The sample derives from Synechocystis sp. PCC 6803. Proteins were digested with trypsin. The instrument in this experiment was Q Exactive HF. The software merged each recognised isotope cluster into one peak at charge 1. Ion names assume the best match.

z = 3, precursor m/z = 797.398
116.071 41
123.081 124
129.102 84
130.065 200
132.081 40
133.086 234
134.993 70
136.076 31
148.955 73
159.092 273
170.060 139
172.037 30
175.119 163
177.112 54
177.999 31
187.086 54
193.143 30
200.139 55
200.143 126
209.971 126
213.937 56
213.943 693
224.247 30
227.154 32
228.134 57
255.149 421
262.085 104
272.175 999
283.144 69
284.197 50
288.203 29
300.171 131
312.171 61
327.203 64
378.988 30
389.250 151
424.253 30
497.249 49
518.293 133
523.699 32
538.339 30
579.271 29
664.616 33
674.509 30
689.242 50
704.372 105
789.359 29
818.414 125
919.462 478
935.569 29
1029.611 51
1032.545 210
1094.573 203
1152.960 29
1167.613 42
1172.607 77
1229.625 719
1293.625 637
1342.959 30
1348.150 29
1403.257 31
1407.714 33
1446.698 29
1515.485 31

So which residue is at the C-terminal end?
R (arginine).

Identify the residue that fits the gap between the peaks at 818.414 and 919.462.
Observed 101.048, residue mass 101.048, matched to threonine (T).

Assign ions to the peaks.
175.119: y1 +R
288.203: y2 +I
389.250: y3 +T
518.293: y4 +E
704.372: y5 +W
818.414: y6 +N
919.462: y7 +T
1032.545: y8 +L
1293.625: y11 +GGM(ox)
1172.607: y10-CH4SO
1229.625: y11-CH4SO
228.134: internal-LGG
262.085: internal-GGM(ox)
136.076: imm. Y
159.092: imm. W

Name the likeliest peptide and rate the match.
* HYVNQRWLGGM(ox)LTNWETIR - 99%

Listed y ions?
y1, y2, y3, y4, y5, y6, y7, y8 and y11.

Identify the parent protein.
Small ribosomal subunit protein uS2 (rpsB, P74071), residues 90 to 108.